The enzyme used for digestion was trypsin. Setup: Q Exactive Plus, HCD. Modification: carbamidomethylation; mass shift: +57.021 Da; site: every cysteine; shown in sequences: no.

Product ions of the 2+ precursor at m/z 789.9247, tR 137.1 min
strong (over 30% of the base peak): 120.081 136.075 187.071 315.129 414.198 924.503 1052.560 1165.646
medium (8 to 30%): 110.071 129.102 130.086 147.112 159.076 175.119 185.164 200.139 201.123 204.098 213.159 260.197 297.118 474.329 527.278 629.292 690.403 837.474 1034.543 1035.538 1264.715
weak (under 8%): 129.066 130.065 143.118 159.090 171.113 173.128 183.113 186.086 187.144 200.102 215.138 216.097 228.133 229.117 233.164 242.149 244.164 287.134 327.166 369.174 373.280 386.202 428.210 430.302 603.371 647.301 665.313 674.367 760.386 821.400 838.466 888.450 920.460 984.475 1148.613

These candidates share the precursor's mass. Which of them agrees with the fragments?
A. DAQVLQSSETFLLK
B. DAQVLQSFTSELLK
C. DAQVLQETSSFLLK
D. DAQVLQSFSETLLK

D = DAQVLQSFSETLLK.

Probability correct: 0.99
Peak identities:
- 120.081: imm. F
- 129.102: y1-H2O
- 130.086: y1-NH3
- 147.112: y1
- 159.076: a2
- 185.164: internal VL-CO
- 187.071: b2
- 187.144: internal TL-CO
- 200.102: internal AQ
- 200.139: internal QV-CO
- 213.159: internal VL
- 215.138: internal TL
- 216.097: internal QS
- 228.133: internal QV
- 242.149: internal LQ
- 260.197: y2
- 287.134: a3
- 297.118: b3-H2O
- 315.129: b3
- 373.280: y3
- 386.202: a4
- 414.198: b4
- 474.329: y4
- 527.278: b5
- 603.371: y5
- 690.403: y6
- 837.474: y7
- 924.503: y8
- 1034.543: y9-H2O
- 1035.538: y9-NH3
- 1052.560: y9
- 1148.613: y10-NH3
- 1165.646: y10
- 1264.715: y11